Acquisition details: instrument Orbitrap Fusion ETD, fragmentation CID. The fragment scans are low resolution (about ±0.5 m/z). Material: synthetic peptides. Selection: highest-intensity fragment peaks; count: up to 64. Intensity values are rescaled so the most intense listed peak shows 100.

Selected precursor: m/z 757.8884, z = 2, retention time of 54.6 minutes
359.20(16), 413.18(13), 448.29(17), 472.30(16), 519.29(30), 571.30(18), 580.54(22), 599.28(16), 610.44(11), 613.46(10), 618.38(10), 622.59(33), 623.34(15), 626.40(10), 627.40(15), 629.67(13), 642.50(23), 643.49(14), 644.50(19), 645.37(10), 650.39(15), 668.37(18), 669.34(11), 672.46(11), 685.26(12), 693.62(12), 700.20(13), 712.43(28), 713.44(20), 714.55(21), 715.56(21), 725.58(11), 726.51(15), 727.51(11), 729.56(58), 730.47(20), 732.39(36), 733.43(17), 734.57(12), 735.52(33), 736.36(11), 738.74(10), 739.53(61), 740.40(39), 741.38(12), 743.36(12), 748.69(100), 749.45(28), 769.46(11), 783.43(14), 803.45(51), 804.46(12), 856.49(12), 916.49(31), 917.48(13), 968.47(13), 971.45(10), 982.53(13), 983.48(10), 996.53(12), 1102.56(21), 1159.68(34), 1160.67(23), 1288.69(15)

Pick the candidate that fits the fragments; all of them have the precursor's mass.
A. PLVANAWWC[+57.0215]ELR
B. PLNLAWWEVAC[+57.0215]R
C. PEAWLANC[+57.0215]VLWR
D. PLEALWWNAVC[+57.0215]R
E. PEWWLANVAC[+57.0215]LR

PEWWLANVAC[+57.0215]LR, option E.

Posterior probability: 99%
What each peak is: 448.29: y3; 519.29: y4; 618.38: y5; 732.39: y6; 803.45: y7; 916.49: y8; 1102.56: y9; 1288.69: y10; 413.18: b3; 599.28: b4; 712.43: b5; 783.43: b6; 996.53: b8; 571.30: a4; 968.47: a8; 748.69: p-H2O^2; 733.43: y6+i; 804.46: y7+i; 917.48: y8+i